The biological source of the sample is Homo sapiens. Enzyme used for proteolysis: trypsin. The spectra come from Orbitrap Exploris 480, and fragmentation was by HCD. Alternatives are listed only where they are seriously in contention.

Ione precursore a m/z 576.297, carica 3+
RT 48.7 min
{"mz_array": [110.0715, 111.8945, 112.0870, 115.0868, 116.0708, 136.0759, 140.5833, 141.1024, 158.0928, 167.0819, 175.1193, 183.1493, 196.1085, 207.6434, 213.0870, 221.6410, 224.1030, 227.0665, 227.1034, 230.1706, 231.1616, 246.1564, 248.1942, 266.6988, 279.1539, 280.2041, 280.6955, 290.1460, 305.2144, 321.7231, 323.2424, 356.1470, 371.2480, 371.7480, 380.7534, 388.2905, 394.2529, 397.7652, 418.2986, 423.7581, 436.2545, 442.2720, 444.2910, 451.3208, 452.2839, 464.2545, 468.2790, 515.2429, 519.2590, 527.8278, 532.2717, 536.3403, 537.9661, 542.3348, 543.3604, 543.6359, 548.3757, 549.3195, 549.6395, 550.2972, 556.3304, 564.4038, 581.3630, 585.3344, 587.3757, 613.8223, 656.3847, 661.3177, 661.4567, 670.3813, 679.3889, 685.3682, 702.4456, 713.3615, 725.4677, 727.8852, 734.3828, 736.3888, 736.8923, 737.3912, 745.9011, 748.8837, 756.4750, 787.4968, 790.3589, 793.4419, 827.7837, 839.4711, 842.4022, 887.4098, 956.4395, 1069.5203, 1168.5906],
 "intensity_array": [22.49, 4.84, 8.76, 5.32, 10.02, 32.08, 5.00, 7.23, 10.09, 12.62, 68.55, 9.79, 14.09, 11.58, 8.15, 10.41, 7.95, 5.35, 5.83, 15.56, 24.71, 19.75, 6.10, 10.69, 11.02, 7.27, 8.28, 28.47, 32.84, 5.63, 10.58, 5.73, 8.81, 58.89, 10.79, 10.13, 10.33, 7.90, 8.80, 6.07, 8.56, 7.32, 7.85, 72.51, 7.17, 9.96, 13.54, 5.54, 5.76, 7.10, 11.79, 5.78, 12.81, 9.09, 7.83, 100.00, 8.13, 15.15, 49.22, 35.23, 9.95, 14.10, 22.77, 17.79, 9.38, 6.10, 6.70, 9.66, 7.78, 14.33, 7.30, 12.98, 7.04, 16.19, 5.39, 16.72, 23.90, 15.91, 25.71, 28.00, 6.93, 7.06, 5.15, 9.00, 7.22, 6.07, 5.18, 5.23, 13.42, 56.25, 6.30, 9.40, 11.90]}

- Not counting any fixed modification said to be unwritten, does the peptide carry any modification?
  Yes, it carries a TMTpro tag on the N-terminus and phosphorylation on S4.

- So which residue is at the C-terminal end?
  Arginine [R].

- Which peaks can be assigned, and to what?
  175.1193: y1 +R
290.1460: y2 +D
532.2717: y4 +LE
661.3177: y5 +E
790.3589: y6 +E
887.4098: y7 +P
231.1616: b1++ +[+304.2071]-R
280.6955: b2++ +V
158.0928: y1-NH3
515.2429: y4-NH3
956.4395: y8-H3PO4
1069.5203: y9-H3PO4
1168.5906: y10-H3PO4
543.3604: b2-NH3
371.7480: b4-H3PO4++
549.3195: b7-H3PO4++
670.3813: b9-H3PO4++
543.6359: parent-H3PO4+++
356.1470: int. PEE
112.0870: immonium R-NH3
305.2144: cleaved tag

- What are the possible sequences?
  [+304.2071]-RVLS[+79.9663]PEELEDR
Probability correct: 99%
Could also be: nothing close

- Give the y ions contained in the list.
  y1, y2, y4, y5, y6 and y7.

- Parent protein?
  Chromodomain-helicase-DNA-binding protein 1-like (CHD1L, Q86WJ1), residues 633 to 643.